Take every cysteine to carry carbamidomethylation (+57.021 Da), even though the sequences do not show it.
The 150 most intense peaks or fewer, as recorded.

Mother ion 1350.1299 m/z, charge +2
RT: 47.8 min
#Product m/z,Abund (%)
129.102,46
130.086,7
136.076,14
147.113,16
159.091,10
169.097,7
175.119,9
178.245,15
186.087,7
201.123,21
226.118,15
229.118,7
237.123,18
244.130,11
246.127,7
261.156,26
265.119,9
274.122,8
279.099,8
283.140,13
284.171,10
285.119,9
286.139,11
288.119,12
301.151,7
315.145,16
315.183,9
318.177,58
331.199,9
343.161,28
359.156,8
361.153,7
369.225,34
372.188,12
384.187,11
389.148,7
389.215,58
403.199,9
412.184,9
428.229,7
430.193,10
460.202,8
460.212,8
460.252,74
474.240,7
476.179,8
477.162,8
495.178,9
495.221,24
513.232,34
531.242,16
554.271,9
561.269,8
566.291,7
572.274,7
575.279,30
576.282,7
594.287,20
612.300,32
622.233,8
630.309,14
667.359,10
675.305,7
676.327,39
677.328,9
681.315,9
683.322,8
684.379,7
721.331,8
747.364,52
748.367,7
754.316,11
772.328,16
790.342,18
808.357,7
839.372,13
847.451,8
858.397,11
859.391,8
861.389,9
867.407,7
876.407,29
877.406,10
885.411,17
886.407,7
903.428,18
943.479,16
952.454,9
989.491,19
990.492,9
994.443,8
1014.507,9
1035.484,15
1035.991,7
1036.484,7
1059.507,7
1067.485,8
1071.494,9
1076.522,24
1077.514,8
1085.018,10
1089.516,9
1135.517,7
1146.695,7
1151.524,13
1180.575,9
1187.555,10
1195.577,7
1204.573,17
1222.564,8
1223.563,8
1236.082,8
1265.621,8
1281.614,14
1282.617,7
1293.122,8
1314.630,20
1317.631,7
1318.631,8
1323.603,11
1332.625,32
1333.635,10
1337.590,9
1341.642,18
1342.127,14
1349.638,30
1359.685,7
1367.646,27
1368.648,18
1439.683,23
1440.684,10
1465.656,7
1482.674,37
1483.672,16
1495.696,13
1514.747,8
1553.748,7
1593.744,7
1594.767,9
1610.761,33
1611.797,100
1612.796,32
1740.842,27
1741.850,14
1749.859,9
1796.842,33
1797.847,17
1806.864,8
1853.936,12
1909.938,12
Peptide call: DLGGSTVCLWKDYQSLEATDAAGNK
Certainty: 99%
Modifications: only the fixed ones | Monoisotopic mass: 2698.2545 Da | Explained intensity: 57% | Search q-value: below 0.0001 | Measured neutral mass: 2698.245 Da | Order taken from the database: D1-L2
Peaks accounted for:
mz,ion
129.102,y1-H2O
130.086,y1-NH3
136.076,Y immonium
147.113,y1
159.091,W immonium
201.123,a2
229.118,b2
244.130,y2-NH3
246.127,int CL-CO
261.156,y2
274.122,int CL
279.099,int DY
286.139,b3
288.119,int ATD
301.151,y3-NH3
315.183,int WK
318.177,y3
343.161,b4
359.156,int ATDA
361.153,int TVC
372.188,y4-NH3
389.215,y4
412.184,b5-H2O
430.193,b5
460.202,int CLW
460.252,y5
474.240,int TVCL
513.232,b6-H2O
531.242,b6
575.279,y6
576.282,y6 13C
594.287,y12-NH3^2
612.300,b7-H2O
630.309,b7
676.327,y7
677.328,y7 13C
747.364,y8
748.367,y8 13C
772.328,b8-H2O
790.342,b8
858.397,y9-H2O
876.407,y9
877.406,y9 13C
885.411,b9-H2O
886.407,b9-H2O 13C
903.428,b9
989.491,y10
990.492,y10 13C
1035.484,y18^2
1035.991,y18^2 13C
1036.484,y18^2 13C2
1071.494,b10-H2O
1076.522,y11
1085.018,y19^2
1187.555,y12-NH3
1204.573,y12
1236.082,y23^2
1332.625,b12
1333.635,b12 13C
1367.646,y13
1368.648,y13 13C
1465.656,y14-NH3
1482.674,y14
1483.672,y14 13C
1495.696,b13
1593.744,y15-NH3
1610.761,y15
1796.842,y16
1797.847,y16 13C
1909.938,y17
Further peaks fit a co-eluting peptide: KQWQIYIEPSINWAFLGQHEGR (2+), giving y1 175.119, y6 683.322, b5 684.379, b6 847.451, y8 943.479, y9 1014.507, y11 1314.630, y13 1514.747, y14 1611.797, y15 1740.842, y16 1853.936

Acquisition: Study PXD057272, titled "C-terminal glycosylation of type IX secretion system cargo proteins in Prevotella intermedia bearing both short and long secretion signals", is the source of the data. The sample was sourced from Prevotella intermedia ATCC 25611 = DSM 20706. Sample details: strain: ATCC 25611; medium: brain-heart infusion and tryptic soy broth with hemin, vitamin K and cysteine; time: 24 h growth. Protease for the digest: trypsin. Data acquired on Orbitrap Fusion Lumos.